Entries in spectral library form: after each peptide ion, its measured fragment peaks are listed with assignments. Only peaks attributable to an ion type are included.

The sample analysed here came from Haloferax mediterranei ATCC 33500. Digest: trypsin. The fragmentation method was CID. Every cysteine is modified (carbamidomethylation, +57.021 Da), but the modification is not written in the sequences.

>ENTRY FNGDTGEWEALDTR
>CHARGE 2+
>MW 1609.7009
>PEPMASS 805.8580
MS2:
74.059 176 T immonium, 120.079 643 F immonium
175.116 439 y1, 234.120 227 a2
245.088 140 b2-NH3, 262.119 644 b2
276.164 692 y2, 302.107 87 b3-NH3
391.190 1000 y3, 417.148 290 b4-NH3
434.164 424 b4, 504.277 447 y4
517.201 125 b5-H2O, 518.193 135 b5-NH3
535.214 324 b5, 575.311 737 y5
592.233 99 b6, 686.329 92 y6-H2O
703.264 246 b7-H2O, 704.359 785 y6
723.307 160 y13-H2O++, 732.326 294 y13++
890.431 699 y7, 907.347 86 b8
1019.474 219 y8, 1076.495 437 y9
1107.417 248 b10, 1177.540 277 y10
1292.546 103 y11, 1349.594 363 y12
END
Estimated confidence: confident

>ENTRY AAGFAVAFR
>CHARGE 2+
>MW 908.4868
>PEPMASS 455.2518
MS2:
72.080 192 V immonium, 115.086 697 a2
120.079 487 F immonium, 143.080 727 b2
175.121 214 y1, 177.102 212 int. GF-CO
200.100 134 b3, 205.094 175 int. GF
305.160 186 y2-NH3, 319.176 256 a4
322.183 234 y2, 347.167 194 b4
393.229 427 y3, 446.239 83 prec-H2O++
492.294 521 y4, 563.331 1000 y5
710.393 161 y6, 767.413 743 y7
838.449 96 y8
END
Estimated confidence: confident